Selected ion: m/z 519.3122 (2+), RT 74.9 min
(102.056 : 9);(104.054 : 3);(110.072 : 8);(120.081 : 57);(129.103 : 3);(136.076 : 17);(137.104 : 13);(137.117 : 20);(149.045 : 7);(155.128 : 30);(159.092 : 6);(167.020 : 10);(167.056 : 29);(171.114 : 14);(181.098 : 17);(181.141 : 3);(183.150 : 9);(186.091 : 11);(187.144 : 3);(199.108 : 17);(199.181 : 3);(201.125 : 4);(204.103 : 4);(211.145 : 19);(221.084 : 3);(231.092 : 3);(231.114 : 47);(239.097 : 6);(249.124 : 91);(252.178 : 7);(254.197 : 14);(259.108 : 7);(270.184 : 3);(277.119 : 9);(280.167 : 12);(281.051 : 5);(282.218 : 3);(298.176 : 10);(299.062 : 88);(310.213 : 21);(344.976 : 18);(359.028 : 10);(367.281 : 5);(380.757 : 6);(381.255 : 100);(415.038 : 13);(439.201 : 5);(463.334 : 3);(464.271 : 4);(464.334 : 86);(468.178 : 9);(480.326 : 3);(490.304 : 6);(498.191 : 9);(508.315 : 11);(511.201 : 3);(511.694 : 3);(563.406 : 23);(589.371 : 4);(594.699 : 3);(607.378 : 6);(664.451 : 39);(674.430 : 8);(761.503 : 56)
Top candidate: EFPTVPLVK(+8)
Match probability: 99%
Runners-up: none close
Modified residues: a heavy SILAC label on K9
Chemical formula: C44[13C]6H80N8[15N]2O13
Calculated monoisotopic mass: 1036.6048 Da
Mass error: +4.8 ppm
Measured neutral mass: 1036.610 Da
Residues the ladder does not order: E1-F2
Explained peaks:
m/z 102.056: a(1)
m/z 120.081: imm(F)
m/z 137.117: y(1)-H2O
m/z 155.128: y(1)
m/z 171.114: internal PT-CO
m/z 181.098: internal PT-H2O
m/z 183.150: internal PL-CO
m/z 199.108: internal PT
m/z 201.125: internal TV
m/z 211.145: internal PL
m/z 249.124: a(2)
m/z 254.197: y(2)
m/z 259.108: b(2)-H2O
m/z 277.119: b(2)
m/z 280.167: internal PTV-H2O
m/z 298.176: internal PTV
m/z 310.213: internal VPL
m/z 367.281: y(3)
m/z 381.255: y(7) 2+
m/z 464.334: y(4)
m/z 508.315: internal PTVPL
m/z 563.406: y(5)
m/z 664.451: y(6)
m/z 761.503: y(7)

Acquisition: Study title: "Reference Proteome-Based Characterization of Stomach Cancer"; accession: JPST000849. Sample from Homo sapiens. Conditions of this sample: strain: SNU-16; material: cells; health: stomach cancer; fraction: fraction 6. The protein sample was treated with trypsin for digestion. These are HCD spectra acquired on Q Exactive.